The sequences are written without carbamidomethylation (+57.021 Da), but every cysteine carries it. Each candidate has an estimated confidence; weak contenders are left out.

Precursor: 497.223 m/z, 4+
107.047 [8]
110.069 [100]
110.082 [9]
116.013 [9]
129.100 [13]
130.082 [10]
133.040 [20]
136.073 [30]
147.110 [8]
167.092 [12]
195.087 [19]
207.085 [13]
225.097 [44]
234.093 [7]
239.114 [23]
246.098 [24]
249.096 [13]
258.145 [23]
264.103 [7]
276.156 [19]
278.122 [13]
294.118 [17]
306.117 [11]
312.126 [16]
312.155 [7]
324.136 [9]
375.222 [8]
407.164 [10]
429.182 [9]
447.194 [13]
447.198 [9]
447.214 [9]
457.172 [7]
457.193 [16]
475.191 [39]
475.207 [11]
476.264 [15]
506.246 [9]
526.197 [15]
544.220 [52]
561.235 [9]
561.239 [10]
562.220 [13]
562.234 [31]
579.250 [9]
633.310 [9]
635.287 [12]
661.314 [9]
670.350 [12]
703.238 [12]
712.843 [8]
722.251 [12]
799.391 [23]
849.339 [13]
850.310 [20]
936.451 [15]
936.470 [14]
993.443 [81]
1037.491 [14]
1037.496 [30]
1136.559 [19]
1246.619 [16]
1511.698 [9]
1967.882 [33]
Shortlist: {"HSSYSCQVTHEGHTVEK": "firm"}
Molecular formula: C82H124N26O30S
Neutral mass: 1984.863 Da
Order not shown by the fragments: H1-S2, G12-H13, E16-K17
Labelled peaks:
imm(H) 110.069
imm(Y) 136.073
internal GH-CO 167.092
internal GH 195.087
b2-H2O 207.085
b2 225.097
internal TH 239.114
y2-H2O 258.145
y2 276.156
b3-H2O 294.118
b3 312.126
y3 375.222
a4 447.198
b4 475.191
y4 476.264
b5-H2O 544.220
b5 562.220
y6 670.350
b6 722.251
y7 799.391
b7 850.310
y8 936.451
prec(2+) 993.443
y9 1037.496
y10 1136.559
y11-H2O 1246.619
y13 1511.698

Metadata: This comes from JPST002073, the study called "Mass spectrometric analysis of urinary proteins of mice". Species of origin: Mus musculus. Sample details: material: urine. The sample was digested using trypsin. Run on TripleTOF 5600.